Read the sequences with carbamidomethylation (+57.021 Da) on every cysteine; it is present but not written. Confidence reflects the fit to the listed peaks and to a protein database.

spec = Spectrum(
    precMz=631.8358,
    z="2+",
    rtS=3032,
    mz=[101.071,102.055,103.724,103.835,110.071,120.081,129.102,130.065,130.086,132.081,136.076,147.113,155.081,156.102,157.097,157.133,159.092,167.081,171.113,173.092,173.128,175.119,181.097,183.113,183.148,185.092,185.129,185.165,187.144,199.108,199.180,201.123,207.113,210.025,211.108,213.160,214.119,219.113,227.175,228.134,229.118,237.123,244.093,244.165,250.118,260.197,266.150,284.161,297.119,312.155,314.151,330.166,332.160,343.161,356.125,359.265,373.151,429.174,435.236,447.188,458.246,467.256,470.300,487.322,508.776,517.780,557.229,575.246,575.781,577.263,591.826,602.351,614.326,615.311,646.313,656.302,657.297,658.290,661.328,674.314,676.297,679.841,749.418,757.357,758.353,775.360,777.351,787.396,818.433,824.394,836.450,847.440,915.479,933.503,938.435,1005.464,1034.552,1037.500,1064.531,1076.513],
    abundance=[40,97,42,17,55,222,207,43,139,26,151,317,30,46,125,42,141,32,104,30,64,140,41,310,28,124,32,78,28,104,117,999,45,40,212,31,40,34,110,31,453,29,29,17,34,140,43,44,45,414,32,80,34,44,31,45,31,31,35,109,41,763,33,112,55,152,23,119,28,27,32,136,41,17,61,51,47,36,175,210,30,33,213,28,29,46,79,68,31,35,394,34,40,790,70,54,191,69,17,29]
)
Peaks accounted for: [(147.113, "y1 +K"), (260.197, "y2 +I"), (359.265, "y3 +V"), (487.322, "y4 +Q"), (602.351, "y5 +D"), (749.418, "y6 +F"), (836.450, "y7 +S"), (933.503, "y8 +P"), (467.256, "y8^2"), (1034.552, "y9 +T"), (517.780, "y9^2"), (229.118, "b2 +EV"), (330.166, "b3 +T"), (129.102, "y1-H2O"), (130.086, "y1-NH3"), (470.300, "y4-NH3"), (818.433, "y7-H2O"), (458.246, "y8-H2O^2"), (508.776, "y9-H2O^2"), (211.108, "b2-H2O"), (312.155, "b3-H2O"), (102.055, "a1"), (201.123, "a2"), (157.097, "int(PS-CO)"), (167.081, "int(PS-H2O)"), (171.113, "int(TP-CO)"), (181.097, "int(TP-H2O)"), (185.092, "int(PS)"), (185.165, "int(VI-CO)"), (199.108, "int(TP)"), (213.160, "int(VI)"), (228.134, "int(QV)"), (244.093, "int(DQ)"), (314.151, "int(PSF-H2O)"), (332.160, "int(PSF)"), (343.161, "int(DQV)"), (447.188, "int(PSFD)"), (575.246, "int(PSFDQ)"), (674.314, "int(PSFDQV)"), (101.071, "immonium Q"), (120.081, "immonium F")]
Putative peptide: EVTPSFDQVIK (prob. 99%)
Precursor error: +1.3 ppm
Share of listed intensity explained: 70%
Backbone bonds with an ion: 9 of 10
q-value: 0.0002
Taxon: Felis catus
Observed mass: 1261.657 Da
Residues whose order the peaks leave open: E1-V2

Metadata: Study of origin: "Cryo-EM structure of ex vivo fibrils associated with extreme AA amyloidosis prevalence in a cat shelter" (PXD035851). Organism(s): Felis catus. Sample details: strain: domestic short hair; material: kidney; health: AA amyloidosis with renal failure; setting: animal shelter. The protein sample was treated with trypsin for digestion. These are HCD spectra acquired on Q Exactive.